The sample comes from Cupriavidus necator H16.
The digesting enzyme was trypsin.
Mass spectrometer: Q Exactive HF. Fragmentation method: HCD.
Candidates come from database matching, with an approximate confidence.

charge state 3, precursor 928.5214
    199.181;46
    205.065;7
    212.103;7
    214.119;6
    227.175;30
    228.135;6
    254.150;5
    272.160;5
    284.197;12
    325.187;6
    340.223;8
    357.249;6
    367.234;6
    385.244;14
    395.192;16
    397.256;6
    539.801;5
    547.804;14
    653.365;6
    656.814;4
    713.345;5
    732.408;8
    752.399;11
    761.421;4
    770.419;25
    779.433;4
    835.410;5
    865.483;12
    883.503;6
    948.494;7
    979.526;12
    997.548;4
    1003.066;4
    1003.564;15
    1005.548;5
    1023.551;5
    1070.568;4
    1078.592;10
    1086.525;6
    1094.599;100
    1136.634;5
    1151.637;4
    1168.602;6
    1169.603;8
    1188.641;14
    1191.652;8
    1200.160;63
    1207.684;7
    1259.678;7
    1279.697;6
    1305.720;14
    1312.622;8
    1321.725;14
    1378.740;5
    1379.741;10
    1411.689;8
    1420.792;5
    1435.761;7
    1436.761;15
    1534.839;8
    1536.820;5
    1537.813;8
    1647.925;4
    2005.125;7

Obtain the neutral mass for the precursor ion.
Applying (m/z − 1.00728) × 3 yields 2782.542 Da.

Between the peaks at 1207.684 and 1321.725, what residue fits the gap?
Observed 114.041, residue mass 114.043, matched to asparagine (N).

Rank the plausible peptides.
  IIGTPPAEPFLLNVNIPNLPFEHIK, almost certain

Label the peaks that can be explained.
199.181	a2
212.103	PN internal
214.119	NV internal
227.175	b2
228.135	LN internal
254.150	IGT-H2O internal
272.160	IGT internal
284.197	b3
325.187	NIP internal
357.249	a4
367.234	b4-H2O
385.244	b4
395.192	PPAE internal
397.256	y3
547.804	y9^2
761.421	b8-H2O
770.419	y6
779.433	b8
883.503	y7
997.548	y8
1003.066	y17^2
1005.548	b10-H2O
1023.551	b10
1094.599	y9
1136.634	b11
1151.637	y20^2
1191.652	y21-NH3^2
1200.160	y21^2
1207.684	y10
1321.725	y11
1420.792	y12
1534.839	y13
1647.925	y14
2005.125	y17

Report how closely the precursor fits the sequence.
Theoretical m/z 928.5213; mass error +0.1 ppm.

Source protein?
5'-nucleotidase SurE (surE, Q0K950), residues 150 to 174.

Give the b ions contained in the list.
b2, b3, b4, b8, b10 and b11.

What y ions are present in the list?
y3, y6, y7, y8, y9, y10, y11, y12, y13, y14, y17, y20 and y21.